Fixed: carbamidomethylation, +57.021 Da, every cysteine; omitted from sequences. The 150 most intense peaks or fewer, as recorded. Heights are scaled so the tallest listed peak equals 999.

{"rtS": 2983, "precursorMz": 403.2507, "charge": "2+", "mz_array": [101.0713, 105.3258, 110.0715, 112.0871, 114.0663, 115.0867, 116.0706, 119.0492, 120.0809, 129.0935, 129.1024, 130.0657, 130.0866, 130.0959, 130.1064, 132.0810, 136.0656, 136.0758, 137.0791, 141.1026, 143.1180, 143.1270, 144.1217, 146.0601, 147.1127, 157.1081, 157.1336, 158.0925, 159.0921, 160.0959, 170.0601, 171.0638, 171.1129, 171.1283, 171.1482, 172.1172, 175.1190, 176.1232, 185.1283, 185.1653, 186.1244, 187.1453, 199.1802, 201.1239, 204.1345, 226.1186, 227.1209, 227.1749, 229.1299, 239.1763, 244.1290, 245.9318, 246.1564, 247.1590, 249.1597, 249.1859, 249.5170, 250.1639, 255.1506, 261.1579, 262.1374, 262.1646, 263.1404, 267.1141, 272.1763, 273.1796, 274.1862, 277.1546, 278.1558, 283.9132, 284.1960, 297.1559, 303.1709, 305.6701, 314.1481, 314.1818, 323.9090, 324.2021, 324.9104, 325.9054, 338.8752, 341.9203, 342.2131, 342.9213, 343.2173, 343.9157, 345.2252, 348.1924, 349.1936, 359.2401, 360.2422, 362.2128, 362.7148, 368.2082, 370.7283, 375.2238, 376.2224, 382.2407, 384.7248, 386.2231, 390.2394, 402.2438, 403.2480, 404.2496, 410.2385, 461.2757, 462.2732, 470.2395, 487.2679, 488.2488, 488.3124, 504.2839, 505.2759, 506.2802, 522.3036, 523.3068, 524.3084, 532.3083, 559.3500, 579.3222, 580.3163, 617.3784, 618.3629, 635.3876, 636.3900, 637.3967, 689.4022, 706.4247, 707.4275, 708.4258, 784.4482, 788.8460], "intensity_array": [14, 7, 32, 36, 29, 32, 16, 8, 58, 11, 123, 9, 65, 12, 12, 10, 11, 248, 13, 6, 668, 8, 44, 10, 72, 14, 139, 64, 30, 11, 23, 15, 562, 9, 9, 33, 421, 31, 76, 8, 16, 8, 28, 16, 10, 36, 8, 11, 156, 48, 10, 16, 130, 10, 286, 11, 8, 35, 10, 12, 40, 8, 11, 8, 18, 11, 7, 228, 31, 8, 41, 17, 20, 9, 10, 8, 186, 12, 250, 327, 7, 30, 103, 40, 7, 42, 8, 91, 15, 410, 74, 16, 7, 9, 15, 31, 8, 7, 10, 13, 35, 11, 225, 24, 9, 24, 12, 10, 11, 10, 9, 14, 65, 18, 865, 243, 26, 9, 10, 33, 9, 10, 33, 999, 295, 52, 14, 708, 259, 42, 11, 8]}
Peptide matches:
1. VALYIAR (confident)
Calculated mass: 804.4858 Da
Backbone bonds with an ion: 6 of 6
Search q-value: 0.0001
Protein: Acetoacetyl-CoA synthetase (AACS, Q86V21)
Taxon: Homo sapiens
Observed mass: 804.487 Da
Order not shown by the fragments: none
Assignments: y5 at 635.39; y4 at 522.30; y6 at 706.42; a2 at 143.12; b2 at 171.11; y1 at 175.12; y3 at 359.24; y5 isotope at 636.39; internal-LY-CO at 249.16; y6 isotope at 707.43; imm. Y at 136.08; y4 isotope at 523.31; internal-LY at 277.15; p++ at 403.25; y2-NH3 at 229.13; internal-AL-CO at 157.13; y2 at 246.16; y3-NH3 at 342.21; internal-ALY at 348.19; internal-AL at 185.13; y3 isotope at 360.24; y4-NH3 at 505.28; y1-NH3 at 158.09; y5 2nd isotope at 637.40; a2 isotope at 144.12; y6 2nd isotope at 708.43; b3 at 284.20; imm. R-NH3 at 112.09; internal-LYI at 390.24; internal-LY-CO isotope at 250.16; y5-NH3 at 618.36; b2 isotope at 172.12; internal-LY isotope at 278.16; y1 isotope at 176.12; y4 2nd isotope at 524.31; internal-ALYI at 461.28; y4-NH3 isotope at 506.28; internal-ALY isotope at 349.19; y1-H2O at 157.11; y6-NH3 at 689.40; imm. Y isotope at 137.08; y2 isotope at 247.16; y3-NH3 isotope at 343.22

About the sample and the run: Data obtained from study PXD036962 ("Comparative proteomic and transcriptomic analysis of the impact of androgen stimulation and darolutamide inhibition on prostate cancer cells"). The sample is from Homo sapiens. VCaP cells lysed in 5% SDS, trypsin digestion (S-trap), high-pH reverse phase fractionation into 6 fractions, 2 h nanoLC-MS/MS on Q Exactive Plus, label-free quantification with MaxQuant. Recorded for this sample: strain: VCaP; material: prostate cancer cell line. Cleaved with trypsin. MS2 spectra: HCD, acquired on Q Exactive Plus.